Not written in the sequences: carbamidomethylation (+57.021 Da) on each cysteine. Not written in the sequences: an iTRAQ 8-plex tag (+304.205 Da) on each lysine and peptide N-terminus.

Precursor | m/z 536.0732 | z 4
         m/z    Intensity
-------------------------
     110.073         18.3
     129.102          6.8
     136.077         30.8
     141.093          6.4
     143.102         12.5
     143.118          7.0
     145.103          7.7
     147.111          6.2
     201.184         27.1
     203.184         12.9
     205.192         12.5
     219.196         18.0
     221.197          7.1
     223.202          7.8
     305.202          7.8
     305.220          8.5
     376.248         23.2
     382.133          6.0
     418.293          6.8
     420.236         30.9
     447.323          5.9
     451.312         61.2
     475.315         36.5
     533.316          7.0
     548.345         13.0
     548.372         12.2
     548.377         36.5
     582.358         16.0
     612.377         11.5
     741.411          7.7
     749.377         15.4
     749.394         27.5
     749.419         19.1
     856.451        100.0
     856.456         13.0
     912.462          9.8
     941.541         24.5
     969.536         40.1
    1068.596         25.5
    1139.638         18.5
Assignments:
b5: 856.45
y1: 451.31
b6: 969.54
b2: 475.32
b7: 1068.60
a6: 941.54
b1: 376.25
b8: 1139.64
H immonium: 110.07
y2: 548.37
b3: 612.38
b4: 741.41
int. HED: 382.13
a2: 447.32
Suggested sequence: AVHEDIVAVELLPK
Conf.: 99%
Chemical formula: C84[13C]14H165N23[15N]2O27; Calculated mass: 2140.2717 Da; Precursor error: -3.7 ppm; Explained intensity: 51%; From protein: Uncharacterized protein (DIS3, A0ABI7VYW8); Taxon: Felis catus; Precursor neutral mass: 2140.264 Da

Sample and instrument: Source species: Felis catus. Digestion of the proteins employed trypsin. The data come from TripleTOF 5600.